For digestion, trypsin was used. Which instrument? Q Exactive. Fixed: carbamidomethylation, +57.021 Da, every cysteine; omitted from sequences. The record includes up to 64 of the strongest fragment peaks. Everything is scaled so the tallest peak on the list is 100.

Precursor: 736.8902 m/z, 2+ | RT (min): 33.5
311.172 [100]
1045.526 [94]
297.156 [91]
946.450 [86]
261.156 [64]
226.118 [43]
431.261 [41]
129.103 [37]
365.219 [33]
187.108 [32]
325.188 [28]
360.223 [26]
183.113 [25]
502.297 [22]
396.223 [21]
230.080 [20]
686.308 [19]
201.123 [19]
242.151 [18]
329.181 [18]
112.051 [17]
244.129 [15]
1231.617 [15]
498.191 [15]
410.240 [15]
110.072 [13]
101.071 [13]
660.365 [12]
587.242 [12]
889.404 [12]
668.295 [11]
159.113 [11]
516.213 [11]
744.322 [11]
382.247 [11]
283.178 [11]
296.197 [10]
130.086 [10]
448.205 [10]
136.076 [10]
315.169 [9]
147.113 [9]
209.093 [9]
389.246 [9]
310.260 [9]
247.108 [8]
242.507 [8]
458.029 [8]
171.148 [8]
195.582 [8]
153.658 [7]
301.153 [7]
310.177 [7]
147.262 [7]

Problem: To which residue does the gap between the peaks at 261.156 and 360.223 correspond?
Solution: For a gap of 99.067, the match is valine (V), with residue mass 99.068.

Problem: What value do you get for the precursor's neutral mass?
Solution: Take the m/z, subtract 1.00728, multiply what remains by 2, and you get 1471.766 Da.

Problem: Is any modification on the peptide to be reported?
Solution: No, none to report.

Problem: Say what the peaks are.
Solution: 147.113 [y1+], 261.156 [y2+], 360.223 [y3+], 431.261 [y4+], 502.297 [y5+], 660.365 [y7+], 946.450 [y11+], 1045.526 [y12+], 1231.617 [y14+], 242.151 [b3+], 329.181 [b4+], 129.103 [y1-H2O+], 130.086 [y1-NH3+], 244.129 [y2-NH3+], 311.172 [b4-H2O+], 410.240 [b5-H2O+], 101.071 [a2+], 159.113 [internal-SV-CO], 183.113 [internal-IS-H2O], 187.108 [internal-SV], 201.123 [internal-IS], 301.153 [internal-SAAA]

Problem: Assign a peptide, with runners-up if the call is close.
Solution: GAISVVGGGDSAAAVNK
Certainty: 99%

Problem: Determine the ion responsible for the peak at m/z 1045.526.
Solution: The ion at m/z 1045.526 is y12+, corresponding to the last 12 residues (VGGGDSAAAVNK), charge 1+.